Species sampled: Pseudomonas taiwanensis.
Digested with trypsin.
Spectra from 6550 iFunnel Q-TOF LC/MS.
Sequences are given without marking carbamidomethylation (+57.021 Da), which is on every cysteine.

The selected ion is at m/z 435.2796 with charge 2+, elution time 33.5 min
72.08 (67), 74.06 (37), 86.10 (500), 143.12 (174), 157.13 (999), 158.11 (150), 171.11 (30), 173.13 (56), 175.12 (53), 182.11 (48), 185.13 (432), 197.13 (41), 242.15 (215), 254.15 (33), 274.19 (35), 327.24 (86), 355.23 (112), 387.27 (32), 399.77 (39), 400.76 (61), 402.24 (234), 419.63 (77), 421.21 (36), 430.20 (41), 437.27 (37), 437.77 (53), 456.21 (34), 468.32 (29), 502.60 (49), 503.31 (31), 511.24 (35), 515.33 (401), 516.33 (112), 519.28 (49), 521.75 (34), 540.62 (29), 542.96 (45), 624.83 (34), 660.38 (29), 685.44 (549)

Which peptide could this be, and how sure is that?
- AIGIIGGLR (prob. 0.99)

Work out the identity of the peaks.
175.12 (y1), 402.24 (y4), 515.33 (y5), 685.44 (y7), 399.77 (y8++), 185.13 (b2), 242.15 (b3), 355.23 (b4), 468.32 (b5), 157.13 (a2), 327.24 (a4), 143.12 (internal IG-CO), 171.11 (internal IG), 86.10 (immonium L/I)

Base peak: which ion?
What appears at m/z 157.13 is a2, namely the first 2 residues (AI), charge 1+, minus CO.